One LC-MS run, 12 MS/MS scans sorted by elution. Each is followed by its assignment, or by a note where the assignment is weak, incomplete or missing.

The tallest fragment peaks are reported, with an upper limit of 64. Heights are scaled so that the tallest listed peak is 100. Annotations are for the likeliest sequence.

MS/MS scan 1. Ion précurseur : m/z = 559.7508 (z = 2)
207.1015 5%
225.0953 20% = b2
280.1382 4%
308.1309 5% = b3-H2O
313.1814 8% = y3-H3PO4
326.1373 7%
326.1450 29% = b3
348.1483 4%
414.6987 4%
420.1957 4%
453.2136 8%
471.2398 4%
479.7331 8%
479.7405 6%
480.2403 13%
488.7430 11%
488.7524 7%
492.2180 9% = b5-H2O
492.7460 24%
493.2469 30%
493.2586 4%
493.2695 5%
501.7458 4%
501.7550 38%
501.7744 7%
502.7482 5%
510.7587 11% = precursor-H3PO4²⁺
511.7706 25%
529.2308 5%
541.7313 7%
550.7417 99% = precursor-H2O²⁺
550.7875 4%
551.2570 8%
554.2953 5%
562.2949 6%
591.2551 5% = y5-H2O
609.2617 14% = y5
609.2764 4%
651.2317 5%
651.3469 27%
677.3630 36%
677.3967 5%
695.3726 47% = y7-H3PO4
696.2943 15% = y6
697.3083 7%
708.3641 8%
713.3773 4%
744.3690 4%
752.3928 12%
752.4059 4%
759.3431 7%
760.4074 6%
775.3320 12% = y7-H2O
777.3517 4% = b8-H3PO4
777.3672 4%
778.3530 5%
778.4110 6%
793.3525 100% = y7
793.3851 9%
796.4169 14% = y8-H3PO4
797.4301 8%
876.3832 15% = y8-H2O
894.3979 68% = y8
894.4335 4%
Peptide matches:
#1 SHTPSPTS(ph)PK - 95%
Intensity explained: 53%; From protein: Adenylyl cyclase-associated protein 2 (CAP2, P40123); Precursor neutral mass: 1117.487 Da

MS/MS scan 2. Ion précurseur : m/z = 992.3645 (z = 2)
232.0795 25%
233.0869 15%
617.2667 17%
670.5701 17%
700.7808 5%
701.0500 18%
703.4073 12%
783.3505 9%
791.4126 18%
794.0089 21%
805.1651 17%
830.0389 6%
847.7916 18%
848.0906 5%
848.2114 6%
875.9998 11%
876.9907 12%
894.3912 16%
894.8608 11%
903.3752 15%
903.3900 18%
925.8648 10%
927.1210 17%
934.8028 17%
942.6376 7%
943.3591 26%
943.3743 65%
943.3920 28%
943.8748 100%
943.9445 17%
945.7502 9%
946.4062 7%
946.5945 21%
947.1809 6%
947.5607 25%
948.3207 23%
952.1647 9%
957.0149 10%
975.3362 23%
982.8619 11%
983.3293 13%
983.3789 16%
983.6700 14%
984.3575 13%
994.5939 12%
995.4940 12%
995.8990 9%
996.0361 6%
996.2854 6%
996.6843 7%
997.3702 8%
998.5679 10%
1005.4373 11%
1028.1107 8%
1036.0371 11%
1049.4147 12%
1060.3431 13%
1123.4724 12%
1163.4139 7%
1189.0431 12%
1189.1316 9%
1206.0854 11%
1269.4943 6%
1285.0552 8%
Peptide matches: not identified
Precursor neutral mass: 1982.714 Da

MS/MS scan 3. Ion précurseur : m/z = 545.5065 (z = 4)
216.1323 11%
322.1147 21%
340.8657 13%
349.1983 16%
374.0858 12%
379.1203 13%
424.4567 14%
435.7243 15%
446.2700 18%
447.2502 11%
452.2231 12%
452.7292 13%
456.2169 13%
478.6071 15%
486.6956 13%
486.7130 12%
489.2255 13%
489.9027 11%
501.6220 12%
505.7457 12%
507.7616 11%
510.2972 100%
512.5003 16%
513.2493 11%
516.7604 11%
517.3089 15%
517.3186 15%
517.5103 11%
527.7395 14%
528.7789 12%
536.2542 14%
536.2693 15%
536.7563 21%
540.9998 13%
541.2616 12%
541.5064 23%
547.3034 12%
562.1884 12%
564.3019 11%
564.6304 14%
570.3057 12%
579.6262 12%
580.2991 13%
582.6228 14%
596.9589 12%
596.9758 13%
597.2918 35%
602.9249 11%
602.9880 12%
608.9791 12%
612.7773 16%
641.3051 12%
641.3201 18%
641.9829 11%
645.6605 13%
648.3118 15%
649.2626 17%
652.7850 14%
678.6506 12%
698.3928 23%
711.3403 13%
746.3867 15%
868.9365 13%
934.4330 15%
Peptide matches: unassigned
Precursor neutral mass: 2177.997 Da

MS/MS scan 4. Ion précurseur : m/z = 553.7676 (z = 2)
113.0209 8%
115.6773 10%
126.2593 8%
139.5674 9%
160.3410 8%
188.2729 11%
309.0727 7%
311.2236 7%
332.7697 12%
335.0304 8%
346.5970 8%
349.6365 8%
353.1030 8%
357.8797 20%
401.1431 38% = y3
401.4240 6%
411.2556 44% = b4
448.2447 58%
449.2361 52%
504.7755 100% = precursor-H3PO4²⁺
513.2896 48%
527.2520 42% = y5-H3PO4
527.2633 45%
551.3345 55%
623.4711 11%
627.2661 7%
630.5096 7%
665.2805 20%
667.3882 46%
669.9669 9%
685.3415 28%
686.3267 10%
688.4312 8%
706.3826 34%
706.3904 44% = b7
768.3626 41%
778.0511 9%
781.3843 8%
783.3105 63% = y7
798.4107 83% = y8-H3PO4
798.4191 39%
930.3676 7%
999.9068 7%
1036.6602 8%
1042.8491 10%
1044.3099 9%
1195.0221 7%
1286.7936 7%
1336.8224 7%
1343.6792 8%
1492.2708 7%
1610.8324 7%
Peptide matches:
#1 LPISASHSS(ph)K - 80%
#2 LPISASHS(ph)SK - 10%
The site of the modification is ambiguous.
From protein: Nuclear pore complex protein Nup98-Nup96 (NUP98, P52948); Precursor neutral mass: 1105.521 Da

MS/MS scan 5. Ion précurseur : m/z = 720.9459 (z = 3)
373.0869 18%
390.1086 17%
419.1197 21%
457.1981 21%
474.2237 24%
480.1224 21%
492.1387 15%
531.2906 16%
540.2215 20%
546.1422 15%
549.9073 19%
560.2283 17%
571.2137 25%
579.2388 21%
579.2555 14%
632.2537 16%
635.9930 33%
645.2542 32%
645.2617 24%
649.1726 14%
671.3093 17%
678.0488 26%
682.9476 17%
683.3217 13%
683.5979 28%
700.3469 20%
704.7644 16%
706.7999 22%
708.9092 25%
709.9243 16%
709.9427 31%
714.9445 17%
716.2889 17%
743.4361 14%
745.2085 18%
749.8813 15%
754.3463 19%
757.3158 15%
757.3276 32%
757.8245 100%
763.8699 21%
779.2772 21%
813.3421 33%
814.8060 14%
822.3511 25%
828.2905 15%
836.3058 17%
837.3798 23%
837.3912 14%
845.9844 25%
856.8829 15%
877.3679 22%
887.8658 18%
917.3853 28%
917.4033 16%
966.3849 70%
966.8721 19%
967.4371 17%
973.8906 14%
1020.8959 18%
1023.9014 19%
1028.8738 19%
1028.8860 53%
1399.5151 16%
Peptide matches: no peptide assigned
Precursor neutral mass: 2159.816 Da

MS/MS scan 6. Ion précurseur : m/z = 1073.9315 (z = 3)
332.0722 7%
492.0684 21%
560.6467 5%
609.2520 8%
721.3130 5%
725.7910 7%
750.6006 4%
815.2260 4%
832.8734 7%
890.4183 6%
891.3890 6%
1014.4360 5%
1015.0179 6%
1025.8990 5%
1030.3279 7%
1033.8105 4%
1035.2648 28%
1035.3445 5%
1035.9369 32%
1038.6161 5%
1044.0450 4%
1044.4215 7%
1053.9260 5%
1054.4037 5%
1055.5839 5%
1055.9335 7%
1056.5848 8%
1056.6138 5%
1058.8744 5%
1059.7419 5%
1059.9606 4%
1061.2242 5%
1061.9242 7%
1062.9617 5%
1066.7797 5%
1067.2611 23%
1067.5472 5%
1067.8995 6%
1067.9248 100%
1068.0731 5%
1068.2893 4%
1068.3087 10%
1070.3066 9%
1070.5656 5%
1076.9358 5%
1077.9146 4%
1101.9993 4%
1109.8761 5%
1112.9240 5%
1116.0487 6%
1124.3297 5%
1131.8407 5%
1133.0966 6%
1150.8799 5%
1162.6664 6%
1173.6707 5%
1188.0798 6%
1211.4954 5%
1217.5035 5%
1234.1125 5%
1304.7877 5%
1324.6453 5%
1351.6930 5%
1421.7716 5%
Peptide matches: no confident match
Precursor neutral mass: 3218.773 Da

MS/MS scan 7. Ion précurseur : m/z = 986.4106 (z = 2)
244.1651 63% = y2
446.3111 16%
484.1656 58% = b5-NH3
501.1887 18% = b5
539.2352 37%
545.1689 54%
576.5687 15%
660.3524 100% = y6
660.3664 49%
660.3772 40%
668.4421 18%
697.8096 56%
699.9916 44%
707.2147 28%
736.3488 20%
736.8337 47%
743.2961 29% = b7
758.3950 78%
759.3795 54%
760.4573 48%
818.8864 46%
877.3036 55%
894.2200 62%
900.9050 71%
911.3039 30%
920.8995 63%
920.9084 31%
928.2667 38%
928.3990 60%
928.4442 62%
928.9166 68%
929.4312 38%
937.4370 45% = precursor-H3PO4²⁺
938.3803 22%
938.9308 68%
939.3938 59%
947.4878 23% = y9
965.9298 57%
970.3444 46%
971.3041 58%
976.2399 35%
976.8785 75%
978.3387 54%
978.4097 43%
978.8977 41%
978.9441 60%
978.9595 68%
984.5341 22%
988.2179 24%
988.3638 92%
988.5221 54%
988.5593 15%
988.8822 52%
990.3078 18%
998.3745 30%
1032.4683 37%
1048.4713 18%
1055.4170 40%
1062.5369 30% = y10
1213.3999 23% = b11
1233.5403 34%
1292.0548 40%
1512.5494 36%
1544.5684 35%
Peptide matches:
#1 ANDEANQS(ph)DTSVSLSEPK - 90%
Intensity explained: 14%; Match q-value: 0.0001; From protein: Centrosomal protein 43 (CEP43, O95684); Precursor neutral mass: 1970.807 Da

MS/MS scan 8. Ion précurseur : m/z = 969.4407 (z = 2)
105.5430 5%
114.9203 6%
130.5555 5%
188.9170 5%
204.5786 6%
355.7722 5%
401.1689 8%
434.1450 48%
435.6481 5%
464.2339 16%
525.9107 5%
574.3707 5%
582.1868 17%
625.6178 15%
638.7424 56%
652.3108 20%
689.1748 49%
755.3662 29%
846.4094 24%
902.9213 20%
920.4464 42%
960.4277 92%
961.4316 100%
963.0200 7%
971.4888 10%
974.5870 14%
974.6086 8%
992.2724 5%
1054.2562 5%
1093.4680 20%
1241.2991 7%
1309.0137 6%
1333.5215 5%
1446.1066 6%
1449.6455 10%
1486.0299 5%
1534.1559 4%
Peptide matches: unknown
Precursor neutral mass: 1936.867 Da

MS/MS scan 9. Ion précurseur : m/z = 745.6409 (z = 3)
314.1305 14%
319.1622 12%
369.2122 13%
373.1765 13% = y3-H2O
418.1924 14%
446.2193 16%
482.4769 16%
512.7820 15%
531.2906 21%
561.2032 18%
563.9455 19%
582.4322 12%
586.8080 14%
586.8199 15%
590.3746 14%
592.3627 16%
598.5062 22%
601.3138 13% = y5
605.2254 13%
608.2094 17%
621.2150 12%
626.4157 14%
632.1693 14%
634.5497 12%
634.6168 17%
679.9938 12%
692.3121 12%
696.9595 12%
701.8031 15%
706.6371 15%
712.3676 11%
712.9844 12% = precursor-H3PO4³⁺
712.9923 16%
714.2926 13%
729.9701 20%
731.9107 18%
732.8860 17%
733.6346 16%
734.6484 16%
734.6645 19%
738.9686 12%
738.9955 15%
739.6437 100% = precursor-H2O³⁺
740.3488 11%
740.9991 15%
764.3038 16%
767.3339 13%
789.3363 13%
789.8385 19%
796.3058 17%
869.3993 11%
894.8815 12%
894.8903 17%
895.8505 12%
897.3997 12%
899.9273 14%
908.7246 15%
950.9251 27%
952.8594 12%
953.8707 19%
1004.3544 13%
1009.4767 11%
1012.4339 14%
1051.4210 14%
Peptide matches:
#1 GDDRY(ph)AIY(ph)FSQTGLPEDK - 15%
#2 GDDRYAIY(ph)FS(ph)QTGLPEDK - 10%
#3 GDDRYAIY(ph)FSQT(ph)GLPEDK - 10%
The site of the modification is ambiguous.
Precursor neutral mass: 2233.901 Da

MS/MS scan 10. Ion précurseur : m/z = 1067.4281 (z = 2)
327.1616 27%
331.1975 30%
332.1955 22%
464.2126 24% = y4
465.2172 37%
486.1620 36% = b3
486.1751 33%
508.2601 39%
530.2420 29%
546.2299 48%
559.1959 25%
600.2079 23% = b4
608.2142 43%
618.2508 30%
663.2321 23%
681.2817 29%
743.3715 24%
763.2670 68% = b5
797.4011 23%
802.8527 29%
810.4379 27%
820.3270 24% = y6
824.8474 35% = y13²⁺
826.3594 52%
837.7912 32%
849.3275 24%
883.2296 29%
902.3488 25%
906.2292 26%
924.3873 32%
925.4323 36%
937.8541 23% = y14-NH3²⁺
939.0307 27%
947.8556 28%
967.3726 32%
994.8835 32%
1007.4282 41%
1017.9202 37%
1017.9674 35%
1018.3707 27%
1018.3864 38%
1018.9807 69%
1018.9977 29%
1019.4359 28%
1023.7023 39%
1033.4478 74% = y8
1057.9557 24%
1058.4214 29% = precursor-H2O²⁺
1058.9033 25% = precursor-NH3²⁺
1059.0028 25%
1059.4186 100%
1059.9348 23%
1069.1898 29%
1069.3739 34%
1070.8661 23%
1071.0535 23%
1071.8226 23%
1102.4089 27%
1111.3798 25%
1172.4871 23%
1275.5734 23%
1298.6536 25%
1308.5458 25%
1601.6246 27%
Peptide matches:
#1 LEY(ph)NYNSHNVY(ph)IMADK - 80%
#2 LEY(ph)NYNS(ph)HNVYIMADK - 5%
The site of the modification is ambiguous.
From protein: Green fluorescent protein (GFP, P42212); Precursor neutral mass: 2132.842 Da

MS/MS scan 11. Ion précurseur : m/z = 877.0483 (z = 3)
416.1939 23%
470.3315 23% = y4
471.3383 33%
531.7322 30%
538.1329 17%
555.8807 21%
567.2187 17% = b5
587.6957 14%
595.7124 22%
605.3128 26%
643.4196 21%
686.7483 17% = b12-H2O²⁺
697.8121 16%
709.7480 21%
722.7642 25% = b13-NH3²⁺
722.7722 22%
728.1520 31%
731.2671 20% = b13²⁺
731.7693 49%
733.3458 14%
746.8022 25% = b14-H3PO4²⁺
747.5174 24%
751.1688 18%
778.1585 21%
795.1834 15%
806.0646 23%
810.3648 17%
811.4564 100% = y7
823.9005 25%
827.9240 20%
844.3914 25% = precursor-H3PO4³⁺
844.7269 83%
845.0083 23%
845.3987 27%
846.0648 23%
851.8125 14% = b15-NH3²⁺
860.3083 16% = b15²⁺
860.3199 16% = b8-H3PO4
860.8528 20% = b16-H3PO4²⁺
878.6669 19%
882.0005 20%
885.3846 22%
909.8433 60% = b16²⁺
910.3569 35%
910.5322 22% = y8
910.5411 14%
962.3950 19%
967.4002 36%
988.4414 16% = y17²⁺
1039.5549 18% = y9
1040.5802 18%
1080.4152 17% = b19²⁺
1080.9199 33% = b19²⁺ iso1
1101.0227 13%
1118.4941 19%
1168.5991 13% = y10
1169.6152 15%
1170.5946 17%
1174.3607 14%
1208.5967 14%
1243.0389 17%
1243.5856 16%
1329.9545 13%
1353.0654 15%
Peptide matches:
#1 KVS(ph)GDSS(ph)HTETTAEEVPEDPLLK - 25%
#2 KVS(ph)GDS(ph)SHTETTAEEVPEDPLLK - 20%
#3 KVS(ph)GDSSHTET(ph)TAEEVPEDPLLK - 10%
#4 KVS(ph)GDSSHT(ph)ETTAEEVPEDPLLK - 10%
The site of the modification is ambiguous.
Precursor neutral mass: 2628.123 Da

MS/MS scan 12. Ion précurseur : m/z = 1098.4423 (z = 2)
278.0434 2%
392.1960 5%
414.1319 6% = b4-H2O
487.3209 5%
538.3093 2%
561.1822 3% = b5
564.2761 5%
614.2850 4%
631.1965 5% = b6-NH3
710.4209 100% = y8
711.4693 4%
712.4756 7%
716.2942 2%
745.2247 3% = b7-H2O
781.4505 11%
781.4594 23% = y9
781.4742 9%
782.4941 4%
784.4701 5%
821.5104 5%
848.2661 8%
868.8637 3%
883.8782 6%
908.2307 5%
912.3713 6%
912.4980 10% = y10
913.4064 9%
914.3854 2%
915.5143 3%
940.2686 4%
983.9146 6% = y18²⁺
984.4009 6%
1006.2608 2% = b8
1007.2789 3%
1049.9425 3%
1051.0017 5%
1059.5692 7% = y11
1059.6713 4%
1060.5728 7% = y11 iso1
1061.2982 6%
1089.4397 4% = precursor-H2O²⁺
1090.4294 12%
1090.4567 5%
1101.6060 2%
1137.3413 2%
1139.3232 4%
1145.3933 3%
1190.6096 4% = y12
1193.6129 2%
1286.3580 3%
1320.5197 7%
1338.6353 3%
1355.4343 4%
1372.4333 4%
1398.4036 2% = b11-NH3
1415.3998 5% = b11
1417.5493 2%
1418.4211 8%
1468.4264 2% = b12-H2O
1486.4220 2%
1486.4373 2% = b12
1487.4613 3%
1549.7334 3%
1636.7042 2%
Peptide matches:
#1 DNDSESDY(ph)MFMAPGAGAIPK - 80%
#2 DNDSES(ph)DYMFMAPGAGAIPK - 5%
The site of the modification is ambiguous.
From protein: Insulin receptor substrate 4 (IRS4, O14654); Precursor neutral mass: 2194.870 Da

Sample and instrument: This sample is of Homo sapiens origin. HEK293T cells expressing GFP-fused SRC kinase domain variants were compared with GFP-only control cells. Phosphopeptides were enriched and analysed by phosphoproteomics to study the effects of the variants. Sample conditions: strain: HEK293T; material: cell lysate; extract: TiO2 phosphopeptide enrichment. The protease here was trypsin.